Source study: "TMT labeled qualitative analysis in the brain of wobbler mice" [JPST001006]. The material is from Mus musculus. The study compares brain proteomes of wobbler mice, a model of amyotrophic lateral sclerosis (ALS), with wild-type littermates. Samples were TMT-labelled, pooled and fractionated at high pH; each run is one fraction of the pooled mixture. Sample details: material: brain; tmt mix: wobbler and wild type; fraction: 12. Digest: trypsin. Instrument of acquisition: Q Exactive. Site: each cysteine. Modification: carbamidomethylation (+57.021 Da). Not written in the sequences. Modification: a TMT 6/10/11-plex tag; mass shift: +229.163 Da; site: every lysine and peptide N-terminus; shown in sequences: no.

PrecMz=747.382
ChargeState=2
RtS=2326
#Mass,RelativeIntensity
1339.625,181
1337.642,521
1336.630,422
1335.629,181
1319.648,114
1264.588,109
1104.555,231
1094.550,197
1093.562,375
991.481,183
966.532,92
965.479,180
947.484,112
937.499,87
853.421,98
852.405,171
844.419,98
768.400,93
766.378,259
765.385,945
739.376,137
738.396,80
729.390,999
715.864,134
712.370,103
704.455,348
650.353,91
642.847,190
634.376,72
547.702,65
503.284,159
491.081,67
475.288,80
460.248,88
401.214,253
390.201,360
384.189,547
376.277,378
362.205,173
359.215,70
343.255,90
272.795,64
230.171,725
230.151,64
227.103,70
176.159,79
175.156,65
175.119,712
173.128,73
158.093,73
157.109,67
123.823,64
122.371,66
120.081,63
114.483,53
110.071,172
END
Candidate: CLFDSLQPER
Est. probability: 99%
Modifications: only the fixed ones | Elemental formula: C62[13C]4H105N16[15N]O20S | Monoisotopic mass: 1492.7547 Da | Cleavages seen: 8 of 9 | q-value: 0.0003 | Protein: Protein Shroom2 (Shroom2, A2ALU4) | Taxon: Mus musculus | Precursor neutral mass: 1492.749 Da | Order not fixed by the main ion series: P8-E9
Peak labels:
Imm-F 120.081
y1-H2O+ 157.109
y1-NH3+ 158.093
y1+ 175.119
int. PE 227.103
intact tag 230.171
a1+ 362.205
y3-NH3+ 384.189
b1+ 390.201
y3+ 401.214
a2+ 475.288
b2+ 503.284
b3+ 650.353
y6-NH3+ 712.370
y6+ 729.390
b4+ 765.385
y7+ 844.419
b5+ 852.405
a6+ 937.499
b6-H2O+ 947.484
b6+ 965.479
y8+ 991.481
b7+ 1093.562
y9+ 1104.555
b9+ 1319.648